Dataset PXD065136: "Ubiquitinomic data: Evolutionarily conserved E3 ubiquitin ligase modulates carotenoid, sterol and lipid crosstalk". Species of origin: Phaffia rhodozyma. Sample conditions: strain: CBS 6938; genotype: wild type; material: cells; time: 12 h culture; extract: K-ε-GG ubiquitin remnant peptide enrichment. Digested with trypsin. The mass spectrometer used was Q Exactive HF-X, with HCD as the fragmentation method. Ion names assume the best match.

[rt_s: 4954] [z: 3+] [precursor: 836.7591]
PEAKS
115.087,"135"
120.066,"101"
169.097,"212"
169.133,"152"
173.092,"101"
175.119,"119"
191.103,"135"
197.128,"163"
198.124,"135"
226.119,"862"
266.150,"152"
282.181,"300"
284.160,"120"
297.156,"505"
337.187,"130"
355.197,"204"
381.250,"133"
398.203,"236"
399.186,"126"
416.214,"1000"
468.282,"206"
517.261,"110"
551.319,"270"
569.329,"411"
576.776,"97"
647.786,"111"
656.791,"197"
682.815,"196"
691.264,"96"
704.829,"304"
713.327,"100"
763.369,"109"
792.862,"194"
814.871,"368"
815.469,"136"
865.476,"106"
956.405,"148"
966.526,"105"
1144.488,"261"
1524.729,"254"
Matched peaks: 120.066 is y1, 191.103 is y2, 416.214 is y4, 517.261 is y5, 691.264 is b5, 956.405 is b8, 1144.488 is b10, 656.791 is b12(2+), 713.327 is b13(2+), 1524.729 is b14, 173.092 is y2-18, 398.203 is y4-18, 399.186 is y4-17, 966.526 is y10-18, 297.156 is b2-17, 647.786 is b12-18(2+), 169.097 is internal-PA, 169.133 is internal-VP-28, 197.128 is internal-VP, 198.124 is internal-PQ-28, 226.119 is internal-PQ, 266.150 is internal-PPA, 282.181 is internal-PAI, 284.160 is internal-PVS, 355.197 is internal-PVSA, 381.250 is internal-PAIV, 468.282 is internal-PVSAL, 569.329 is internal-PVSALT
Assignment: K[GG]AC[Carbamidomethyl]C[Carbamidomethyl]GPPASTPAIVPVSALTPQAT (probable)
PTMs: a diglycine remnant of ubiquitin on K1, carbamidomethylation on C3 and carbamidomethylation on C4 | Elemental formula: C107H178N30O35S2 | Theoretical neutral mass: 2507.2512 Da | Intensity explained: 75% | Bonds covered: 10 of 23 | Source protein: Permease of the major facilitator superfamily (A0A0F7SZ40) | Residues: 550-573 | Order taken from the database: K1-G5, P6-A8, S9-T10, P11-A12, P15-L19, P21-Q22